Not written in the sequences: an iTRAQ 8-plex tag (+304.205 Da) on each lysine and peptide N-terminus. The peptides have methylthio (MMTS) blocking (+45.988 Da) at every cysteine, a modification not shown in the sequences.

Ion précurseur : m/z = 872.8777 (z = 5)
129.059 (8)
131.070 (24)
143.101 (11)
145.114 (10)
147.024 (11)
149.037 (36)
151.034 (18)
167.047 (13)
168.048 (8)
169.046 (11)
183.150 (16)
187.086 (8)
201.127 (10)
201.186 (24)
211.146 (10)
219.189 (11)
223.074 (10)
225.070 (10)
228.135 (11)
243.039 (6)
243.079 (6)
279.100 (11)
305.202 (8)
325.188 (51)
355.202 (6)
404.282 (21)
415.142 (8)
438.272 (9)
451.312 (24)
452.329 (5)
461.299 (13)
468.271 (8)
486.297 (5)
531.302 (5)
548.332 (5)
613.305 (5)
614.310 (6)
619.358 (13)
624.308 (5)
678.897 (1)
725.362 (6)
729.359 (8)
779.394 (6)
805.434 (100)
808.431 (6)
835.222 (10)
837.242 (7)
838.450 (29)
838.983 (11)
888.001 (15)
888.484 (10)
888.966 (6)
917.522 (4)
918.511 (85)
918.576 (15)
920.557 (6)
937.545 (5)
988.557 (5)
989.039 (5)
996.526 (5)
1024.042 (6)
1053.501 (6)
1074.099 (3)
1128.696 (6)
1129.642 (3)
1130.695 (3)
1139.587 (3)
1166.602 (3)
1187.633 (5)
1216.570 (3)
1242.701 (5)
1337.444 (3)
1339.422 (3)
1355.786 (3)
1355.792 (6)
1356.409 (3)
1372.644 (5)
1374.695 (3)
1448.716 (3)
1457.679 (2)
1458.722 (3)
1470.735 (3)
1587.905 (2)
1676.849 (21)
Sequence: VGSAADIPINISETDLSLLTATVVPPSGREEPCLLK
Posterior probability: 0.90
Monoisotopic mass: 4359.3531 Da | Share of listed intensity explained: 38% | Bond coverage: 10 of 35 | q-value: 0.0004 | Measured neutral mass: 4359.352 Da | Order not fixed by the main ion series: A4-D6, P8-N10, S12-L19, T20-V24, P25-L35
Annotated peaks:
325.188	internal-PIN
404.282	b1
438.272	internal-IPIN
451.312	y1
461.299	b2
548.332	b3
624.308	internal-PPSGRE
805.434	b6
838.450	y12++
918.511	b7
1074.099	y17++
1242.701	b10
1355.786	b11

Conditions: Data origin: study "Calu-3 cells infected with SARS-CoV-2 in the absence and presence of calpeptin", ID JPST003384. Taxonomy: Homo sapiens. The sample: strain: Calu-3; material: cells. Digested with trypsin. MS instrument: TripleTOF 5600.